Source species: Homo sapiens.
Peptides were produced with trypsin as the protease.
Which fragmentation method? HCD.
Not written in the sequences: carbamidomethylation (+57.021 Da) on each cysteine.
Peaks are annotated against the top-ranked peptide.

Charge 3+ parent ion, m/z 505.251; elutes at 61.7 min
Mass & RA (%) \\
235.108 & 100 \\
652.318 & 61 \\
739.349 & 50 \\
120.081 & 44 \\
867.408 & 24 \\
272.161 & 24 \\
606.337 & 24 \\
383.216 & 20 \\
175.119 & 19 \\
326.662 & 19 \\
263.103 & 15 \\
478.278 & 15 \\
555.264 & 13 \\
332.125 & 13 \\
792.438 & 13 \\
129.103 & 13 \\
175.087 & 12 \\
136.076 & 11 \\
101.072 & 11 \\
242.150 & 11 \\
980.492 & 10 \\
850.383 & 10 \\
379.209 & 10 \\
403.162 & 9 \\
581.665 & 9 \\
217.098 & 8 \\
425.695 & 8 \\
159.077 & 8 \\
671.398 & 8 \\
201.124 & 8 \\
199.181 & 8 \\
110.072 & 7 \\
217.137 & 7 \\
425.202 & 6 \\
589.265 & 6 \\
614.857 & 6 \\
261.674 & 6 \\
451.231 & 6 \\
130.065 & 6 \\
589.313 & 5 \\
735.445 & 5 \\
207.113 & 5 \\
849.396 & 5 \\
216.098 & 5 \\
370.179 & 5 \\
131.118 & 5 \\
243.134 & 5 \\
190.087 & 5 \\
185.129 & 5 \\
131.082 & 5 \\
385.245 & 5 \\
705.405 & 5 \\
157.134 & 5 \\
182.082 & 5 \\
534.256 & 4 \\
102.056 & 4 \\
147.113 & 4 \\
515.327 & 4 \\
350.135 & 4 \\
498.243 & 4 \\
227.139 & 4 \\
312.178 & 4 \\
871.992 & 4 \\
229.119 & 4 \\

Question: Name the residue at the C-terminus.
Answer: Arginine, i.e. R.

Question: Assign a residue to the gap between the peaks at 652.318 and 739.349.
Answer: The spacing of 87.031 matches serine (S), whose residue mass is 87.032.

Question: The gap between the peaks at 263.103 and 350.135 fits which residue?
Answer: Observed 87.032, residue mass 87.032, matched to serine (S).

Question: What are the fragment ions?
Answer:
| m/z | ion |
|---|---|
| 175.119 | y1 |
| 312.178 | y2 |
| 383.216 | y3 |
| 498.243 | y4 |
| 555.264 | y5 |
| 652.318 | y6 |
| 326.662 | y6^2+ |
| 739.349 | y7 |
| 370.179 | y7^2+ |
| 867.408 | y8 |
| 980.492 | y9 |
| 263.103 | b2 |
| 350.135 | b3 |
| 534.256 | b5 |
| 849.396 | y8-H2O |
| 850.383 | y8-NH3 |
| 425.202 | y8-H2O^2+ |
| 425.695 | y8-NH3^2+ |
| 332.125 | b3-H2O |
| 403.162 | b4-H2O |
| 235.108 | a2 |
| 131.082 | int. SA-CO |
| 157.134 | int. AL-CO |
| 159.077 | int. SA |
| 185.129 | int. AL |
| 216.098 | int. QS |
| 242.150 | int. LQ |
| 272.161 | int. SAL |
| 385.245 | int. SALL |
| 101.072 | imm Q |
| 110.072 | imm H |
| 120.081 | imm F |

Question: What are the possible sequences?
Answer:
#1 DFSALLQSPGDAHR (very high, 99%)

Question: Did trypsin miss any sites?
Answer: Missed sites: 0.

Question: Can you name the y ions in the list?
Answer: y1, y2, y3, y4, y5, y6, y7, y8 and y9.

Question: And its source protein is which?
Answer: Protein KHNYN (KHNYN, O15037), residues 163 to 176.

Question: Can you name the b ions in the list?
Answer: b2, b3 and b5.